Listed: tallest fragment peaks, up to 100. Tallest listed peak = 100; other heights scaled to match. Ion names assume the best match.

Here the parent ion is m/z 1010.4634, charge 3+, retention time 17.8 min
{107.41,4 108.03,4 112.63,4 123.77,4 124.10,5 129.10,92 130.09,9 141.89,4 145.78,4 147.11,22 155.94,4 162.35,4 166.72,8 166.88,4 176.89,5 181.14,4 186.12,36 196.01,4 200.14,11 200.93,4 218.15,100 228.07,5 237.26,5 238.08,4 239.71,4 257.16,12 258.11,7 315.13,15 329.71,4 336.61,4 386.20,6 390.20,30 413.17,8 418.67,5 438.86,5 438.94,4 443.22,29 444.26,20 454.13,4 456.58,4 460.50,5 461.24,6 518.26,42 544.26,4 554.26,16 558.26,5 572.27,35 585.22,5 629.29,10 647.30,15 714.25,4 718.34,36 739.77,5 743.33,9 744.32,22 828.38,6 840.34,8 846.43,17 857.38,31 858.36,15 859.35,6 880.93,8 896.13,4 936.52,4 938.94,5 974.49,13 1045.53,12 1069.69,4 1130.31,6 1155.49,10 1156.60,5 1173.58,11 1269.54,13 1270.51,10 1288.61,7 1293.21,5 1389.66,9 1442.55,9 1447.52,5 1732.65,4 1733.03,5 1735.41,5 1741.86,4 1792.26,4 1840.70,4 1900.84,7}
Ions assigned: [(147.11, "y1+ +K"), (218.15, "y2+ +A"), (390.20, "y4+ +GD"), (461.24, "y5+ +A"), (518.26, "y6+ +G"), (647.30, "y7+ +E"), (718.34, "y8+ +A"), (846.43, "y9+ +K"), (974.49, "y10+ +Q"), (1045.53, "y11+ +A"), (1173.58, "y12+ +Q"), (1288.61, "y13+ +D"), (1389.66, "y14+ +T"), (880.93, "y18++"), (258.11, "b3+ +ADA"), (315.13, "b4+ +G"), (443.22, "b5+ +K"), (572.27, "b6+ +E"), (629.29, "b7+ +G"), (744.32, "b8+ +N(+0.98)"), (858.36, "b9+ +N"), (1155.49, "b12+ +PAE"), (1269.54, "b13+ +N"), (129.10, "y1-H2O+"), (130.09, "y1-NH3+"), (200.14, "y2-H2O+"), (554.26, "b6-H2O+"), (840.34, "b9-H2O+"), (186.12, "GK internal"), (257.16, "QK internal"), (386.20, "AGKE internal")]
Likeliest peptide: ADAGKEGN(+0.98)NPAENGDAKTDQAQKAEGAGDAK - toss-up; else ADAGKEGNNPAEN(+0.98)GDAKTDQAQKAEGAGDAK - long shot; else ADAGKEGNN(+0.98)PAENGDAKTDQAQKAEGAGDAK - long shot
Positional isomers that this scan does not fully resolve.
Taxon: Homo sapiens
Precursor neutral mass: 3028.368 Da

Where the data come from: Source organism: Homo sapiens. Recorded for this sample: clinical group: histologically normal; time: adult; material: natural killer cells; extract: basic reversed-phase peptide fractionation; method: basic reversed-phase fractionation, LTQ Orbitrap Velos; fraction: 01. Digestion enzyme: trypsin. Precursor fragmentation: HCD.